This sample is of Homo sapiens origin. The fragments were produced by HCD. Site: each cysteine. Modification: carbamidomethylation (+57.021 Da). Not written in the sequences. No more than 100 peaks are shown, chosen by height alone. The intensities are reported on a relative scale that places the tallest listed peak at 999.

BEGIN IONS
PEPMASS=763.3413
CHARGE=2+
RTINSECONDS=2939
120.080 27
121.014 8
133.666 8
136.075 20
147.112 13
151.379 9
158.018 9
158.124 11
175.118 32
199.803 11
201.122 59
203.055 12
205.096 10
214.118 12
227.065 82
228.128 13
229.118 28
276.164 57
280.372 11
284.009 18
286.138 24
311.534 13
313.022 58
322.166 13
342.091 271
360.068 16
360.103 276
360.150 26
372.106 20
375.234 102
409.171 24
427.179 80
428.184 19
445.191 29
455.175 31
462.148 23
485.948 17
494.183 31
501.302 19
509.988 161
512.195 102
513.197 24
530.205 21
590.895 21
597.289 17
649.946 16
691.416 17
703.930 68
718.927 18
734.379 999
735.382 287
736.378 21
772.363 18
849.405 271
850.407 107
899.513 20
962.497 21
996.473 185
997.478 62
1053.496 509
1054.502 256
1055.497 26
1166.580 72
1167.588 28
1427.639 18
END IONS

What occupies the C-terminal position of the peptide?
Arginine, written R.

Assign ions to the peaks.
| m/z | ion |
|---|---|
| 175.118 | y1 |
| 276.164 | y2 |
| 375.234 | y3 |
| 734.379 | y6 |
| 849.405 | y7 |
| 996.473 | y8 |
| 1053.496 | y9 |
| 1166.580 | y10 |
| 360.103 | b3 |
| 530.205 | b5 |
| 227.065 | b2-H2O |
| 342.091 | b3-H2O |
| 455.175 | b4-H2O |
| 512.195 | b5-H2O |
| 201.122 | internal VT |
| 205.096 | internal GF |
| 229.118 | internal DL |
| 286.138 | internal DLG |
| 120.080 | imm(F) |
| 513.197 | b5-H2O+i |
| 735.382 | y6+i |
| 850.407 | y7+i |
| 997.478 | y8+i |
| 1054.502 | y9+i |
| 1055.497 | y9+2i |
| 1167.588 | y10+i |

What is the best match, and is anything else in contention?
EDDLGFDPFDVTR (confident, 99%)

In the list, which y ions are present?
y1, y2, y3, y6, y7, y8, y9 and y10.

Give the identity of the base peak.
That peak, m/z 734.379, is y6: the last 6 residues (PFDVTR), charge 1+.